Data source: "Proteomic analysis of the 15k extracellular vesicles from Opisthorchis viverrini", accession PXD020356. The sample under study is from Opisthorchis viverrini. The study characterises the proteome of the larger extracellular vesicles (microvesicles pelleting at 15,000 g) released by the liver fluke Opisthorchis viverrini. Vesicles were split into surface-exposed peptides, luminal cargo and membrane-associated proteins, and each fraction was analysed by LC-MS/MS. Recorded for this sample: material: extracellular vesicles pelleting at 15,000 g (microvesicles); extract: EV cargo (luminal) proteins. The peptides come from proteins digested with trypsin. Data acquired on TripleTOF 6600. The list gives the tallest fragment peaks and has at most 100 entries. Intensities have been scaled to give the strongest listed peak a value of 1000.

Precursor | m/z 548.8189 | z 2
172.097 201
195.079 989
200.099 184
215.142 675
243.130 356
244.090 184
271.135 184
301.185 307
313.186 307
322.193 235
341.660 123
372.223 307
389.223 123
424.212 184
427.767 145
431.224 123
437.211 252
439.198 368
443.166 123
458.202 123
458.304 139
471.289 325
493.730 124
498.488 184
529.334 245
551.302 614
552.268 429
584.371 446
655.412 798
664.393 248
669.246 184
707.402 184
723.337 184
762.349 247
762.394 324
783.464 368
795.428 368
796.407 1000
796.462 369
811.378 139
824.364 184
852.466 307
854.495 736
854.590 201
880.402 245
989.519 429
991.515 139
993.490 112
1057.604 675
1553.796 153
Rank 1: EIAQAIVAPGK [very high, 99%]
Formula: C49H85N13O15
Share of listed intensity explained: 35%
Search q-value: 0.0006
Residues whose order the peaks leave open: E1-I2, P9-K11
Annotated peaks: 215.14 a2, 243.13 b2, 301.19 y3, 313.19 internal-IAQ, 372.22 y4, 424.21 b4-H2O, 427.77 y9++, 471.29 y5, 584.37 y6, 655.41 y7, 707.40 b7-H2O, 783.46 y8, 796.46 b8, 854.50 y9